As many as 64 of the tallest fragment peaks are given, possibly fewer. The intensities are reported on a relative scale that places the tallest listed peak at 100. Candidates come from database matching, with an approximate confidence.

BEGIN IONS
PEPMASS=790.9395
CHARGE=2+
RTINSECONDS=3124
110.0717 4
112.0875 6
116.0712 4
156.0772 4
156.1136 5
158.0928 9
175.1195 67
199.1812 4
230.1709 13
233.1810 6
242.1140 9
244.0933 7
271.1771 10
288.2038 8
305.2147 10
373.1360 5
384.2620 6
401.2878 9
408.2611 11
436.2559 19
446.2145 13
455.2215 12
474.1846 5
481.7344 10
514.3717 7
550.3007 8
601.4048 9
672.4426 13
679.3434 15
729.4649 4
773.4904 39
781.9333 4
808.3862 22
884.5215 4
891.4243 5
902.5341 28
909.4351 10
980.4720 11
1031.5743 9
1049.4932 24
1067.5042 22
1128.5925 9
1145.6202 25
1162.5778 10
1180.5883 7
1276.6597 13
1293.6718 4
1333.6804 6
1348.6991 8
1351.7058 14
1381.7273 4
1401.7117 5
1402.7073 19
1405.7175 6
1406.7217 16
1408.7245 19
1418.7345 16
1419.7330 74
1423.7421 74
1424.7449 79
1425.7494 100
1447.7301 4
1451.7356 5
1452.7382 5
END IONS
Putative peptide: [+304.2071]-MNEETASLLLR (0.99)
Calculated monoisotopic mass: 1579.8564 Da
Mass error: +5.1 ppm
Explained intensity: 45%
Backbone bonds with an ion: 10 of 10
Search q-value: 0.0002
Neutral mass: 1579.864 Da
Peak assignments: 112.0875 (immonium R-17); 158.0928 (y1-17); 175.1195 (y1); 244.0933 (int NE); 271.1771 (y2-17); 288.2038 (y2); 305.2147 (whole tag); 373.1360 (int NEE); 384.2620 (y3-17); 401.2878 (y3); 408.2611 (a1); 436.2559 (b1); 474.1846 (int NEET); 514.3717 (y4); 550.3007 (b2); 601.4048 (y5); 672.4426 (y6); 679.3434 (b3); 773.4904 (y7); 781.9333 (p-18^2+); 808.3862 (b4); 884.5215 (y8-18); 891.4243 (b5-18); 902.5341 (y8); 909.4351 (b5); 980.4720 (b6); 1031.5743 (y9); 1049.4932 (b7-18); 1067.5042 (b7); 1128.5925 (y10-17); 1145.6202 (y10); 1162.5778 (b8-18); 1180.5883 (b8); 1293.6718 (b9)

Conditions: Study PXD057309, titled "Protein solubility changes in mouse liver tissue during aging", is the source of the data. The specimen is from Mus musculus. Conditions of this sample: run type: fraction series; material: liver; fraction: 40. Protein digestion was performed with trypsin. Note that the data were acquired on Orbitrap Exploris 480 with HCD fragmentation.